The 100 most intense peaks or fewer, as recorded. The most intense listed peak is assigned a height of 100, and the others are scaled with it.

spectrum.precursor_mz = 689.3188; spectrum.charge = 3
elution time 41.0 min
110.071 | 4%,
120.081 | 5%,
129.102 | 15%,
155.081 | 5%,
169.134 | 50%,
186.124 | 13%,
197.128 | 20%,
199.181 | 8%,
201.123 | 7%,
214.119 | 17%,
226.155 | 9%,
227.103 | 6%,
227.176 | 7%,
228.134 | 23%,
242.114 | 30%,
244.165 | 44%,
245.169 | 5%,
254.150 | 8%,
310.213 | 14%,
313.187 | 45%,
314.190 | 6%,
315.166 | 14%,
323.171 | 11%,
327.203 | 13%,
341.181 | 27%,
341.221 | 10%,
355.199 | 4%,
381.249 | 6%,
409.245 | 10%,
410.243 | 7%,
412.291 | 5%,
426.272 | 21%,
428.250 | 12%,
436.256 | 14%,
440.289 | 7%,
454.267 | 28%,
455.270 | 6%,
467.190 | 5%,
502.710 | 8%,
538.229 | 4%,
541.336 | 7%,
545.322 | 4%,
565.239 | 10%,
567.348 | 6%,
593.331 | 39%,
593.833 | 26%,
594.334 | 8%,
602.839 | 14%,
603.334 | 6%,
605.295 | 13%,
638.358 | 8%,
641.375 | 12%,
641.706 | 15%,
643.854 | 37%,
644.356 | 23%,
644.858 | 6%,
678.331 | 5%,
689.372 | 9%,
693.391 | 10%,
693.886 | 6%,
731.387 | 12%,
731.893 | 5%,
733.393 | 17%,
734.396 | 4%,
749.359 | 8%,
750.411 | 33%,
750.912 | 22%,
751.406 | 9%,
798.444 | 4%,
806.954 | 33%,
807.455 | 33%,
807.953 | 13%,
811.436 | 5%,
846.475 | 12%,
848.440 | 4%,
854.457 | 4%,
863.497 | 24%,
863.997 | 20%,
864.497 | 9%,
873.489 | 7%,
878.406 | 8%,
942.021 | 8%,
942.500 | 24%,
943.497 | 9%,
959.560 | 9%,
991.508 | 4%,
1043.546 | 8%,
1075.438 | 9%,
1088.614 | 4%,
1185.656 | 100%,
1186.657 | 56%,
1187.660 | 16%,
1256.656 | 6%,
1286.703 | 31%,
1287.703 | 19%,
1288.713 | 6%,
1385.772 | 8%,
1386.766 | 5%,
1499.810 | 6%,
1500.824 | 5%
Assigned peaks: y(5) 565.239 | y(6) +L 678.331 | y(7) +A 749.359 | y(8) +E 878.406 | b(9)++ 467.190 | b(10)++ +A 502.710 | b(11) +A 1075.438 | b(11)++ 538.229
First choice: AERDSAACEAALEALSECAR, 90%
Error: +6.8 ppm
Matched intensity: 4%
Species: Akkermansia muciniphila
Neutral mass: 2064.935 Da
Stretches of unproven order: A1-E9, S16-R20
Further peaks fit a co-eluting peptide: SGPVLINVTPELLKTMEPK (3+, m/z 689.39): b(3) 242.114 | y(2) 244.165 | b(4) 341.181 | b(5) 454.267 | b(6) 567.348 | y(5) 605.295 | y(6) 733.393 | y(7) 846.475 | y(8) 959.560 | y(10) 1185.656 | y(11) 1286.703 | y(12) 1385.772 | y(13) 1499.810

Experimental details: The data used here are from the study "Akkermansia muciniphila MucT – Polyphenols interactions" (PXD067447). Origin (species): Akkermansia muciniphila ATCC BAA-835. Sample conditions: strain: MucT (ATCC BAA-835); material: cells; medium: basal medium; treatment: vehicle control; time: 21 h. The digestion used trypsin. Instrument: Orbitrap Exploris 480, HCD.